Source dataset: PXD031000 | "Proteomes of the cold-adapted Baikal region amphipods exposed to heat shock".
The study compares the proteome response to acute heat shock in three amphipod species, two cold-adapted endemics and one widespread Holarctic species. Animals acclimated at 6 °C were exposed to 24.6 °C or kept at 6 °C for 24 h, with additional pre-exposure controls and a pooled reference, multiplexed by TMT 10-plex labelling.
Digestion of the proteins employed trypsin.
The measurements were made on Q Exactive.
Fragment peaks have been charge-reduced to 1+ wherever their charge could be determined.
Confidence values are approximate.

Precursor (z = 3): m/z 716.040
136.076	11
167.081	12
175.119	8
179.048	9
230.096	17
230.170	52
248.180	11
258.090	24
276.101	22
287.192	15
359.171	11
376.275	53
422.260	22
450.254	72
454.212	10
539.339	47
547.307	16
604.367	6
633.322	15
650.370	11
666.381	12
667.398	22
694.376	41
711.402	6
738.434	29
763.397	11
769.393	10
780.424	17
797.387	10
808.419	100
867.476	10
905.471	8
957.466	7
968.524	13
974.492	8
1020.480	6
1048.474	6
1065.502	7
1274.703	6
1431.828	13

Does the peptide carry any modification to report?
Yes, a TMT 6/10/11-plex tag on the N-terminus, carbamidomethylation on C7 and a TMT 6/10/11-plex tag on K14.

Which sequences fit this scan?
* [TMT6plex]-GYPFNPC[Carbamidomethyl]LTEAQYK[TMT6plex] (confidence 99%)

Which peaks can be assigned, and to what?
b5 = 808.419, b2 = 450.254, y1 = 376.275, intact tag = 230.170, y2 = 539.339, b4 = 694.376, y4 = 738.434, internal PC[Carbamidomethyl] = 258.090, a2 = 422.260, y3 = 667.398, a5 = 780.424, internal PC[Carbamidomethyl]-CO = 230.096, b3 = 547.307, b1 = 287.192, y6 = 968.524, a4 = 666.381, y3-NH3 = 650.370, internal PFN = 359.171, imm(Y) = 136.076, y5 = 867.476, b6 = 905.471, b7 = 1065.502, b7-NH3 = 1048.474